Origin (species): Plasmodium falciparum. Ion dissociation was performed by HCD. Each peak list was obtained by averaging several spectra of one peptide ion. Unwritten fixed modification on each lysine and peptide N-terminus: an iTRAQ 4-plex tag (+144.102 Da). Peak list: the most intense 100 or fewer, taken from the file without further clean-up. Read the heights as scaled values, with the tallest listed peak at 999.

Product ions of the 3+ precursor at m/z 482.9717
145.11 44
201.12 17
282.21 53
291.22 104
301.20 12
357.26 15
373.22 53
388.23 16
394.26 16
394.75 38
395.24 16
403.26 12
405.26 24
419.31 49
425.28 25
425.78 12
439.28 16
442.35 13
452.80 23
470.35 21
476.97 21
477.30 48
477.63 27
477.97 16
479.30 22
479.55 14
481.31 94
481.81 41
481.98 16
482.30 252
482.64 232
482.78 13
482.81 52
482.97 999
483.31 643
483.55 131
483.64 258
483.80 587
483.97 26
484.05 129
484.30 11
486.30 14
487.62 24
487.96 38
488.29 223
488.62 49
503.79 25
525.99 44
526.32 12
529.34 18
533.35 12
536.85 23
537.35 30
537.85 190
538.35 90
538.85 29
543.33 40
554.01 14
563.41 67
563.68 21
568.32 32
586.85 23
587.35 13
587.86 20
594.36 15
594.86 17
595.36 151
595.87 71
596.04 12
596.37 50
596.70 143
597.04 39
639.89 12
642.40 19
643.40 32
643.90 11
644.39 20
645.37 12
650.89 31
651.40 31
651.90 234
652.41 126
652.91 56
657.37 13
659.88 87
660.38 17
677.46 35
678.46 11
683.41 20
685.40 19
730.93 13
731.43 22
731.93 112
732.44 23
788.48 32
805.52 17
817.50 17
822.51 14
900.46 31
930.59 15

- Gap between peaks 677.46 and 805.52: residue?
  The residue matching the gap of 128.06 is glutamine (Q), residue mass 128.06.

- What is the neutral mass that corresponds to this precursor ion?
  Applying (m/z − 1.00728) × 3 yields 1445.893 Da.

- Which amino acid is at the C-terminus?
  Lysine [K].

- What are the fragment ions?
  291.22 → y1
563.41 → y2
282.21 → y2++
677.46 → y3
805.52 → y4
403.26 → y4++
452.80 → y5++
481.31 → y6++
537.85 → y7++
595.36 → y8++
373.22 → b2
486.30 → b3
543.33 → b4
642.40 → b5
788.48 → y4-NH3
394.75 → y4-NH3++
529.34 → y7-NH3++
586.85 → y8-NH3++
476.97 → p-H2O+++
477.30 → p-NH3+++
482.97 → p+++
145.11 → whole tag
395.24 → y4-NH3++ isotope
477.63 → p-NH3+++ isotope
477.97 → p-NH3+++ 2nd isotope
481.81 → y6++ isotope
483.31 → p+++ isotope
483.64 → p+++ 2nd isotope
483.97 → p+++ 3rd isotope
538.35 → y7++ isotope
538.85 → y7++ 2nd isotope
587.35 → y8-NH3++ isotope
595.87 → y8++ isotope
596.37 → y8++ 2nd isotope
678.46 → y3 isotope

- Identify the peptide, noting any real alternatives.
  IDLGVQNKK - 0.99